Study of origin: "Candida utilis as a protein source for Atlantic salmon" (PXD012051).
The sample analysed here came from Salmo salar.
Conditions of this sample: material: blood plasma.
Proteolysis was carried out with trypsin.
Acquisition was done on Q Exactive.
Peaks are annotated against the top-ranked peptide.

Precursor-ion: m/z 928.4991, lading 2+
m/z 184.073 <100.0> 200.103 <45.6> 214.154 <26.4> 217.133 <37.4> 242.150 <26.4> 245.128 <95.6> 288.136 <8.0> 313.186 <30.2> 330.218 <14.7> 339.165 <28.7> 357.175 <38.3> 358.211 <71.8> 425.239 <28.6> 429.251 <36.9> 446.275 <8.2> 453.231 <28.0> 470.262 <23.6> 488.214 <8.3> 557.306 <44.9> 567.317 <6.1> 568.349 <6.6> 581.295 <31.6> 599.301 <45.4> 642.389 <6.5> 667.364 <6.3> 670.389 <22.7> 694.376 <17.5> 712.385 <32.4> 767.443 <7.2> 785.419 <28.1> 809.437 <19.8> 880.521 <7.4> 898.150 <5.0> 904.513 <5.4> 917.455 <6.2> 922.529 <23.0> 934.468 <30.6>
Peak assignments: 934.468 (y_8) | 242.150 (b_2 +QI) | 357.175 (b_3 +D) | 470.262 (b_4 +I) | 599.301 (b_5 +E) | 712.385 (b_6 +I) | 809.437 (b_7 +P) | 922.529 (b_8 +I) | 488.214 (y_4-H2O) | 339.165 (b_3-H2O) | 453.231 (b_4-NH3) | 581.295 (b_5-H2O) | 694.376 (b_6-H2O) | 904.513 (b_8-H2O) | 214.154 (a_2) | 313.186 (internal-IAQ) | 358.211 (internal-IPF) | 429.251 (internal-PFIA) | 557.306 (internal-PFIAQ) | 568.349 (internal-PIPFI) | 670.389 (internal-PFIAQL)
Ranked matches:
1. QIDIEIPIPFIAQLDM, fairly confident
Formula: C86H138N18O25S
Precursor mass error: +1.9 ppm
Share of listed intensity explained: 59%
Bond coverage: 7 of 15
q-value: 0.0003
From protein: Apolipoprotein B-100 (LOC106571178, A0A1S3M854)
Organism: Salmo salar